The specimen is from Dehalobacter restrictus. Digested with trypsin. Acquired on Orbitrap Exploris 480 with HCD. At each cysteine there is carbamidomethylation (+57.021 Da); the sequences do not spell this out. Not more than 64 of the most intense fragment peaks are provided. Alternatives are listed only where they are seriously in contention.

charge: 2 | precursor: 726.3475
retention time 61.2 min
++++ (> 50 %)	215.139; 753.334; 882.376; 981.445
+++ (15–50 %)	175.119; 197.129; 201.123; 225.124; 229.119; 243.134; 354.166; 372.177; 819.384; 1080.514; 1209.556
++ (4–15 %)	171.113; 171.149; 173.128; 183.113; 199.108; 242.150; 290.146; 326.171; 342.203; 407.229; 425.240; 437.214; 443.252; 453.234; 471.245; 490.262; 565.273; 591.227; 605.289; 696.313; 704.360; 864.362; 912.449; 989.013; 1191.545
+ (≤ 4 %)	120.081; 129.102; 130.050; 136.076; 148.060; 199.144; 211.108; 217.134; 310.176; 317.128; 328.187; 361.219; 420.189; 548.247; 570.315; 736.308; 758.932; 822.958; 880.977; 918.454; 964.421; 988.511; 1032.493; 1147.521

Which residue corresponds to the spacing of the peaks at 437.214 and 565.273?
Here the gap is 128.059, a match for glutamine (Q) with its residue mass of 128.059.

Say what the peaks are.
y1 (175.12); y2 (290.15); y3 (437.21); y4 (565.27); y5 (696.31); y6 (753.33); y7 (882.38); y8 (981.45); y9 (1080.51); y10 (1209.56); b2 (243.13); b3 (372.18); b4 (471.25); b5 (570.32); y3-NH3 (420.19); y4-NH3 (548.25); y6-NH3 (736.31); y7-H2O (864.36); y8-NH3 (964.42); y10-H2O (1191.55); b2-H2O (225.12); b3-H2O (354.17); b4-H2O (453.23); a2 (215.14); a4 (443.25); VV-CO internal (171.15); VV internal (199.14); EV-CO internal (201.12); EV-H2O internal (211.11); EV internal (229.12); EVV-H2O internal (310.18); GMQ internal (317.13); EVV internal (328.19); LEV internal (342.20); immonium F (120.08)

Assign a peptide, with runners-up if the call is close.
ELEVVEGMQFDR, probability 99%

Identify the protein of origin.
Chaperonin GroEL (groL, A0A857DKG4), residues 184 to 195.

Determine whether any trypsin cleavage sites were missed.
Missed cleavages: none.

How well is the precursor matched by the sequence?
Compared with the calculated m/z (726.3454), the error amounts to +2.9 ppm.

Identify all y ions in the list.
y1, y2, y3, y4, y5, y6, y7, y8, y9 and y10.